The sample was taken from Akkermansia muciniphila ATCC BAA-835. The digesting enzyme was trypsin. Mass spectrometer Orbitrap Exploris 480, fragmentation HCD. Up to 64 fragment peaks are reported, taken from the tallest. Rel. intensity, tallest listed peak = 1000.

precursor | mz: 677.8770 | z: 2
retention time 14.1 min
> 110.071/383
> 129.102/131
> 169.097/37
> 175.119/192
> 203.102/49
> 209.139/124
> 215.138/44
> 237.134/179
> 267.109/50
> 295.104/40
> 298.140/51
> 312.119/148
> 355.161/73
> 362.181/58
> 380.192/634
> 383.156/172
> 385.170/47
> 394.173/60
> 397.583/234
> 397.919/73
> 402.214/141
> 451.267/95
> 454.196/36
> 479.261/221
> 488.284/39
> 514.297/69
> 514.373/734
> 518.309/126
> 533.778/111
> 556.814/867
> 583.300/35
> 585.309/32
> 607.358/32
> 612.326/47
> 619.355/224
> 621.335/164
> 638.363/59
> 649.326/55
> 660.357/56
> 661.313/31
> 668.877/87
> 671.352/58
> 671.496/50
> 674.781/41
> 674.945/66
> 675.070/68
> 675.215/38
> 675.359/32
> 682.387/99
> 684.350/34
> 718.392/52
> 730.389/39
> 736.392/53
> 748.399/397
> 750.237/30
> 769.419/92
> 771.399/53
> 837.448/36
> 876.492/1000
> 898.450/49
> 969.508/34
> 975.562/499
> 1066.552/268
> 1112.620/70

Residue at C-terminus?
R (arginine).

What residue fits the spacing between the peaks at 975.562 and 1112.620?
Subtraction gives 137.058, which matches the residue mass of histidine (H) (137.059).

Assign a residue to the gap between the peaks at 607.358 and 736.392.
The residue matching the gap of 129.034 is glutamate (E), residue mass 129.043.

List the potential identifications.
* LEHVKETPFVR, probability 0.99

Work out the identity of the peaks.
175.119 (y1); 518.309 (y4); 619.355 (y5); 748.399 (y6); 876.492 (y7); 975.562 (y8); 488.284 (y8^2); 1112.620 (y9); 556.814 (y9^2); 621.335 (y10^2); 380.192 (b3); 479.261 (b4); 607.358 (b5); 736.392 (b6); 837.448 (b7); 730.389 (y6-H2O); 612.326 (y10-H2O^2); 362.181 (b3-H2O); 718.392 (b6-H2O); 215.138 (a2); 451.267 (a4); 668.877 (precursor-H2O^2); 209.139 (int(HV-CO)); 237.134 (int(HV)); 267.109 (int(EH)); 110.071 (imm H)

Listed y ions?
y1, y4, y5, y6, y7, y8, y9 and y10.

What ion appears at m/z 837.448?
The identity of the m/z 837.448 peak is b7: the first 7 residues (LEHVKET), charge 1+.

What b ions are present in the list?
b3, b4, b5, b6 and b7.

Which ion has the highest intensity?
m/z 876.492: y7, the last 7 residues (KETPFVR), charge 1+.